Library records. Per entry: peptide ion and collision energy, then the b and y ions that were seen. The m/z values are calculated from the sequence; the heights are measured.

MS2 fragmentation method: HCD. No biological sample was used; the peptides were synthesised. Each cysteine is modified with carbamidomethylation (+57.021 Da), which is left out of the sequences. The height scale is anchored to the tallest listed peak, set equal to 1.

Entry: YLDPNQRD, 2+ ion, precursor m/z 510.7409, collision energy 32
[277.1547,0.10][b2] [290.1459,0.01][y2]
[315.1537,0.10][y5++] [372.6672,0.02][y6++]
[392.1816,0.07][b3] [418.2045,0.02][y3]
[532.2474,0.06][y4] [629.3002,1.00][y5]
[744.3271,0.35][y6] [857.4112,0.08][y7]

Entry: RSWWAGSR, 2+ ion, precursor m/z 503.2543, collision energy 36
[175.1190,0.67][y1] [244.1404,0.11][b2]
[262.1510,0.04][y2] [308.6532,0.03][b4++]
[319.1725,0.12][y3] [390.2096,0.25][y4]
[430.2197,0.17][b3] [576.2889,0.39][y5]
[616.2991,0.31][b4] [687.3362,0.27][b5]
[744.3576,0.32][b6] [762.3682,0.50][y6]
[831.3896,0.32][b7] [849.4002,1.00][y7]

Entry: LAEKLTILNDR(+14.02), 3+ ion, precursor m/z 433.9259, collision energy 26
[185.1284,0.16][b2] [189.1346,0.17][y1]
[266.1479,0.11][y4++] [304.1616,0.09][y2]
[314.1711,0.03][b3] [322.6899,0.01][y5++]
[328.7025,0.04][b6++] [418.2045,0.91][y3]
[442.2660,0.14][b4] [493.8033,0.22][y8++]
[531.2885,1.00][y4] [555.3501,0.07][b5]
[558.3246,0.21][y9++] [593.8431,0.60][y10++]
[644.3726,0.24][y5] [656.3978,0.36][b6]
[745.4203,0.38][y6] [769.4818,0.25][b7]
[858.5043,0.26][y7] [986.5993,0.02][y8]

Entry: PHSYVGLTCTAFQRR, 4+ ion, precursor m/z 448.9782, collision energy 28
[175.1190,0.05][y1] [235.1190,0.19][b2]
[243.1108,0.01][b4++] [303.6772,0.01][y4++]
[321.1557,0.02][b6++] [322.1510,0.05][b3]
[339.1957,0.03][y5++] [347.1749,0.04][y8+++]
[389.7196,0.18][y6++] [428.2216,0.01][b8++]
[469.7349,0.41][y7++] [485.2143,0.21][b4]
[520.2587,1.00][y8++] [576.8008,0.18][y9++]
[584.2827,0.04][b5] [605.3115,0.86][y10++]
[641.3042,0.24][b6] [654.8457,0.03][y11++]
[736.3774,0.02][y12++] [754.3882,0.05][b7]

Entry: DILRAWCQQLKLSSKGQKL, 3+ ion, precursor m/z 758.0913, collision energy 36
[132.1019,0.12][y1] [229.1183,1.00][b2]
[260.1969,0.64][y2] [378.2136,0.06][b6++]
[445.2769,0.22][y4] [458.2289,0.19][b7++]
[494.8111,0.07][y9++] [498.3035,0.33][b4]
[522.2582,0.16][b8++] [569.3406,0.33][b5]
[573.3719,0.12][y5] [586.2875,0.19][b9++]
[660.4039,0.15][y6] [747.4359,0.52][y7]
[755.4199,0.76][b6] [759.4271,0.07][y13++]
[763.4190,0.27][b12++] [860.5200,0.48][y8]
[914.4985,0.12][b15++] [915.4506,0.57][b7]
[988.6149,0.31][y9] [1007.0386,0.12][b17++]
[1043.5092,0.49][b8] [1171.5677,0.45][b9]
[1284.6517,0.24][b10]

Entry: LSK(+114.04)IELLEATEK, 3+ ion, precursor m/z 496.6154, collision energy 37
[147.1128,0.31][y1] [201.1234,0.10][b2]
[276.1554,0.31][y2] [345.6871,0.03][y6++]
[377.2031,0.52][y3] [443.2613,0.28][b3]
[448.2402,0.68][y4] [556.3453,0.15][b4]
[577.2828,1.00][y5] [685.3879,0.34][b5]
[690.3668,0.64][y6] [798.4720,0.19][b6]
[803.4509,0.20][y7] [911.5560,0.01][b7]
[932.4935,0.13][y8] [1045.5775,0.07][y9]

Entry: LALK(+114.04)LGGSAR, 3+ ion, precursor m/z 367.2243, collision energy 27
[167.0977,0.02][y3++] [175.1190,0.10][y1]
[185.1284,0.22][b2] [195.6084,0.02][y4++]
[246.1561,0.11][y2] [270.6788,0.02][b4++]
[280.6612,0.01][y6++] [298.2125,0.03][b3]
[333.1881,0.08][y3] [390.2096,0.23][y4]
[401.7301,0.13][y7++] [447.2310,1.00][y5]
[458.2722,0.10][y8++] [493.7907,0.04][y9++]
[540.3504,0.11][b4] [560.3151,0.63][y6]
[802.4530,0.10][y7]

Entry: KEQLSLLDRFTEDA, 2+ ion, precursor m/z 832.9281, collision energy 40
[205.0819,0.14][y2] [258.1448,0.50][b2]
[386.2034,0.39][b3] [464.2609,0.06][b8++]
[499.2875,0.14][b4] [542.3115,0.06][b9++]
[582.2406,0.03][y5] [586.3195,0.08][b5]
[699.4036,0.06][b6] [738.3417,0.86][y6]
[853.3687,0.28][y7] [927.5146,0.06][b8]
[966.4527,0.42][y8] [1079.5367,0.33][y9]
[1166.5688,1.00][y10] [1279.6528,0.39][y11]
[1407.7114,0.11][y12]